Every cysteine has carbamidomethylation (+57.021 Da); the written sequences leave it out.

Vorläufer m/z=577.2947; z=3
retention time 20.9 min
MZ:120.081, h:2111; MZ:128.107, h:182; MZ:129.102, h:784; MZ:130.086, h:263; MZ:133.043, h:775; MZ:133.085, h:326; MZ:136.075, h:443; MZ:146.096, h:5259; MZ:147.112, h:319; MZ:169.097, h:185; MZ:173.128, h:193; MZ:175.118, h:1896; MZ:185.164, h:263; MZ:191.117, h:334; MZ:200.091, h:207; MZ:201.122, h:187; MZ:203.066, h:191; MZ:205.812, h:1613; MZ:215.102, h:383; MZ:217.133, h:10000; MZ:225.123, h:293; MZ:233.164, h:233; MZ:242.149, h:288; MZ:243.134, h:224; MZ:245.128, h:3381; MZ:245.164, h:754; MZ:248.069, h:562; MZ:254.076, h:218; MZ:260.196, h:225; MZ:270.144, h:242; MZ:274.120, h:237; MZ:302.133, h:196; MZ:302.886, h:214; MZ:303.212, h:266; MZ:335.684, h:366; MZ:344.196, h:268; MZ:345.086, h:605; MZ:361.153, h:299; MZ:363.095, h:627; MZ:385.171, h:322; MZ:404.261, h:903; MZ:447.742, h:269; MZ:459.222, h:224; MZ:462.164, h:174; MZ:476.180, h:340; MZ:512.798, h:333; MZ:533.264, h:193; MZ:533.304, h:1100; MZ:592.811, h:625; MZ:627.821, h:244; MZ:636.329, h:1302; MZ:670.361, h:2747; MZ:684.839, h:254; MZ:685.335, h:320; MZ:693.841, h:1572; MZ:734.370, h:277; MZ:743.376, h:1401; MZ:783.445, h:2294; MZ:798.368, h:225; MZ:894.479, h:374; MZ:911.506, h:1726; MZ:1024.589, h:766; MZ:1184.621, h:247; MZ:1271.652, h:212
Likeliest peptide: [Delta:H(2)C(2)]-AFVDSCLQLHETKR (prob. 0.85); or another sequence or form (prob. 0.15)
Mods: an acetaldehyde adduct on the N-terminus
Theoretical neutral mass: 1728.8617 Da
Explained intensity: 75%
Cleavages seen: 12 of 13
From protein: Long-chain specific acyl-CoA dehydrogenase, mitochondrial (Acadl, P51174)
Residues: 346-359
Peak labels: 120.081: F immonium; 133.043: C(cam) immonium; 175.118: y1; 203.066: int(DS); 215.102: int(VD); 217.133: a2; 242.149: int(LQ); 245.128: b2; 248.069: int(SC); 274.120: int(CL); 302.133: int(VDS); 303.212: y2; 335.684: y5++; 344.196: b3; 345.086: int(DSC-H2O); 361.153: int(SCL); 363.095: int(DSC); 404.261: y3; 447.742: y7-NH3++; 459.222: b4; 462.164: int(VDSC); 476.180: int(DSCL); 512.798: y8++; 533.304: y4; 592.811: y9++; 627.821: y10-NH3++; 636.329: y10++; 670.361: y5; 684.839: y11-H2O++; 685.335: y11-NH3++; 693.841: y11++; 734.370: y12-H2O++; 743.376: y12++; 783.445: y6; 894.479: y7-NH3; 911.506: y7; 1024.589: y8; 1184.621: y9; 1271.652: y10

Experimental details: Sample: Mus musculus. Sample conditions: genotype: wild type; treatment: anti-MCCA antibody pull-down. Proteins were proteolysed with trypsin. Fragment spectra were generated by HCD and measured on Q Exactive.